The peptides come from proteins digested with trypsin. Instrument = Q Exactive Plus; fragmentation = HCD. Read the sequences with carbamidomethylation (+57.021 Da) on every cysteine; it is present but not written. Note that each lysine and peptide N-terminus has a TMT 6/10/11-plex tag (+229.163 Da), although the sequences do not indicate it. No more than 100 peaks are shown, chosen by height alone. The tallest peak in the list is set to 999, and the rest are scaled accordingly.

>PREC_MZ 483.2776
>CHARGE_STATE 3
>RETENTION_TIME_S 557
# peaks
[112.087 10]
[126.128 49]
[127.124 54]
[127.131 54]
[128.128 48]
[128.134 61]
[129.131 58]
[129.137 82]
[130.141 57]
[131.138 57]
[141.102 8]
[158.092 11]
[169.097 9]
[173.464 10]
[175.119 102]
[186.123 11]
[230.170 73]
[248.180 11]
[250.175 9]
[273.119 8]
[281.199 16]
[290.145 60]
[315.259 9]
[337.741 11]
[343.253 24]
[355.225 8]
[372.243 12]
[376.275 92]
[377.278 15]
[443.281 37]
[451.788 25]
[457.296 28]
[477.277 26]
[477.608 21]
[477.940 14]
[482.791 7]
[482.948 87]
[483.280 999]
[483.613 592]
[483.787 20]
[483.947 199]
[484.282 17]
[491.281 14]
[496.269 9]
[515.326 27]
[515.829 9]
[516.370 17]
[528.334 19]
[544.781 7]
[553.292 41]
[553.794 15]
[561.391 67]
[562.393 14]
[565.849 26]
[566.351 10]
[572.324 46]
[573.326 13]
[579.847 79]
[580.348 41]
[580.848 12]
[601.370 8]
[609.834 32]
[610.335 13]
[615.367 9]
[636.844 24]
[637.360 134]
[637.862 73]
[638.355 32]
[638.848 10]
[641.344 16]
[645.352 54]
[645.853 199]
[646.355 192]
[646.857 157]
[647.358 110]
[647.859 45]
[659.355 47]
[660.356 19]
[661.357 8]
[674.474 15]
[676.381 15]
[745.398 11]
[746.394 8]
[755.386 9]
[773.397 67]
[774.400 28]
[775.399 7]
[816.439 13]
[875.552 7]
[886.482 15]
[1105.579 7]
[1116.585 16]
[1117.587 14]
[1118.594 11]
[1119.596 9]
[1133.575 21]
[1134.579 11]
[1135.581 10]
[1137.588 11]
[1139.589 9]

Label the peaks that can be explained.
175.119 is y1 +R, 290.145 is y2 +D, 496.269 is y7^2, 1105.579 is y8 +N, 553.292 is y8^2, 343.253 is b1 +L, 457.296 is b2 +N, 528.334 is b3 +A, 615.367 is b4 +S, 515.326 is b6^2 +GK, 579.847 is b7^2 +E, 637.360 is b8^2 +D, 158.092 is y1-17, 273.119 is y2-17, 816.439 is y5-17, 544.781 is y8-17^2, 315.259 is a1, 477.277 is parent-18^3, 483.280 is parent^3, 659.355 is internal GKED, 112.087 is immonium R-17, 230.170 is intact tag, 126.128 is reporter, 127.124 is reporter, 127.131 is reporter, 128.128 is reporter, 128.134 is reporter, 129.131 is reporter, 129.137 is reporter, 130.141 is reporter, 131.138 is reporter, 477.608 is parent-18^3 iso1, 477.940 is parent-18^3 iso2, 483.613 is parent^3 iso1, 483.947 is parent^3 iso2, 484.282 is parent^3 iso3, 515.829 is b6^2 iso1, 553.794 is y8^2 iso1, 580.348 is b7^2 iso1, 580.848 is b7^2 iso2, 637.862 is b8^2 iso1, 660.356 is internal GKED iso1, 661.357 is internal GKED iso2

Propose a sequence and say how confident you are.
LNASGKEDR - 0.99

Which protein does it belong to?
Exportin-T (CTHT_0070330, G0SHK4, Chaetomium thermophilum), residues 244 to 252.

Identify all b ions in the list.
b1, b2, b3, b4, b6, b7 and b8.

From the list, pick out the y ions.
y1, y2, y7 and y8.

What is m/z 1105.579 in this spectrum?
For m/z 1105.579, the assignment is y8: the last 8 residues (NASGKEDR), charge 1+.